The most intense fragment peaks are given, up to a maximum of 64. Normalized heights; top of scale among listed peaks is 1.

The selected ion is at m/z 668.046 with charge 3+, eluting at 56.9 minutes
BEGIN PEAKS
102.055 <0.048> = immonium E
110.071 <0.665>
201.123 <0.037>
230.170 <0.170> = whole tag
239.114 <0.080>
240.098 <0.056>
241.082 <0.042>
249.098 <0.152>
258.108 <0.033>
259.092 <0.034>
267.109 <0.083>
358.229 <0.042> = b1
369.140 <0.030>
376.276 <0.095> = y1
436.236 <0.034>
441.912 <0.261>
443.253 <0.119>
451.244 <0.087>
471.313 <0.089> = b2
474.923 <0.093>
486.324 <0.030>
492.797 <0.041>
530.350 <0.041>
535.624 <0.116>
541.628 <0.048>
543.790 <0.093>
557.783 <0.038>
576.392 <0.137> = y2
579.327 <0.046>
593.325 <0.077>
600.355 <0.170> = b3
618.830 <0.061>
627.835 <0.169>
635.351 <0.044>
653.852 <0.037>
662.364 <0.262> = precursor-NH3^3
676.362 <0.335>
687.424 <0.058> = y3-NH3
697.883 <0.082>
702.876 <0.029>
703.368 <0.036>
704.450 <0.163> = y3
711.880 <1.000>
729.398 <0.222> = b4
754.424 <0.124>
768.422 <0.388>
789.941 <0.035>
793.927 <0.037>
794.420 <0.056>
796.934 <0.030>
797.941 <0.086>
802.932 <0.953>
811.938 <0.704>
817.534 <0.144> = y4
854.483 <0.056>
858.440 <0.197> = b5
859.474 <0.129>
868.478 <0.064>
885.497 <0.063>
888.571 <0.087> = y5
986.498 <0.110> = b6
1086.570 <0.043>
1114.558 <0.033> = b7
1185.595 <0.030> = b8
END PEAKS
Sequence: (tmt)-QLEEEQQALQK(lac)K(tmt) [more likely than not]

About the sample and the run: The sample was sourced from Mus musculus. Enzyme: trypsin. Spectra were acquired on Orbitrap Fusion Lumos.